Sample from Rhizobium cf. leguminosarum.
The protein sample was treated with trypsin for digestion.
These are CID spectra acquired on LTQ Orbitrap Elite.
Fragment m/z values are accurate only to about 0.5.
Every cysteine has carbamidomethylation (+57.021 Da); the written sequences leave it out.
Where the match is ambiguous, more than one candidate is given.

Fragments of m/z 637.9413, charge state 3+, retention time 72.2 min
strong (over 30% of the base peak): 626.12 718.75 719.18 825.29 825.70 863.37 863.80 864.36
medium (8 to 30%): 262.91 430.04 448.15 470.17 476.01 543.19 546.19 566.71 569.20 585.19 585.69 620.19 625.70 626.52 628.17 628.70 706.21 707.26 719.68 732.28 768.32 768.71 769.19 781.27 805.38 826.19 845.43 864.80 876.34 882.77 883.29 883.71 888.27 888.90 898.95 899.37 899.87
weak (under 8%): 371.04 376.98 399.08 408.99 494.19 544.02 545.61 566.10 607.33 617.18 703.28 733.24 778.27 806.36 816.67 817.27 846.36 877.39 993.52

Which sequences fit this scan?
FDNVWCHGDFAEWTK
Assignment confidence: almost certain

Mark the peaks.
262.91 → b2
376.98 → b3
546.19 → y9^2 or y4-NH3
566.71 → b9^2
626.12 → y10^2
718.75 → y11^2
768.32 → y12^2
781.27 → y6
805.38 → b6-NH3
806.36 → b6-NH3+i
825.29 → y13^2
883.29 → b14^2 or y14^2

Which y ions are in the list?
y6, y10, y11, y12 and y13.